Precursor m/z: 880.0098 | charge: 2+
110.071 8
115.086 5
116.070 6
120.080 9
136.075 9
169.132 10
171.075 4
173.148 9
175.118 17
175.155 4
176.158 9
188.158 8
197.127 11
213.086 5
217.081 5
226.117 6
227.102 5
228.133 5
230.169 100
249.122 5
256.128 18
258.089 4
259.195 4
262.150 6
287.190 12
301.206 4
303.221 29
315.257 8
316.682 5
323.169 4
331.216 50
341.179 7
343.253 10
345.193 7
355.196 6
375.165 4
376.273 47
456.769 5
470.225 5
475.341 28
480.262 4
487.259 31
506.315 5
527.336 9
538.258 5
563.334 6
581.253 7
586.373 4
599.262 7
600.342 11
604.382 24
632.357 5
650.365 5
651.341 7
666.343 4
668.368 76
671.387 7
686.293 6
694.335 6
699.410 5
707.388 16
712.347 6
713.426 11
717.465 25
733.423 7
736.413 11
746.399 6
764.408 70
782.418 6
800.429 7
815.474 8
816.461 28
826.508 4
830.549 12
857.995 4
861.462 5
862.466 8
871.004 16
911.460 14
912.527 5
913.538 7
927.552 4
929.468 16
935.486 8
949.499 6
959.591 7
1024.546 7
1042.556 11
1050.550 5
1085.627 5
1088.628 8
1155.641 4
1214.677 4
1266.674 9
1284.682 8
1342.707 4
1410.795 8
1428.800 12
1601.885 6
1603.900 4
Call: (tmt)-TP(ox)VQEEIIEVK(tmt) 40%; else anything else 60%
Precursor neutral mass: 1758.005 Da
Identified fragments:
mz,ion
230.169,cleaved tag
303.221,a1
331.216,b1
341.179,int P(ox)VQ
376.273,y1
475.341,y2
586.373,y3-H2O
599.262,int P(ox)VQEE
604.382,y3
671.387,b4
712.347,int P(ox)VQEEI
717.465,y4
782.418,b5-H2O
800.429,b5
830.549,y5
871.004,precursor-H2O++
911.460,b6-H2O
929.468,b6
959.591,y6
1024.546,b7-H2O
1042.556,b7
1088.628,y7
1155.641,b8
1266.674,b9-H2O
1284.682,b9
1410.795,y10-H2O
1428.800,y10

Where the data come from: The protein sample was treated with trypsin for digestion. Fragmentation was done with HCD.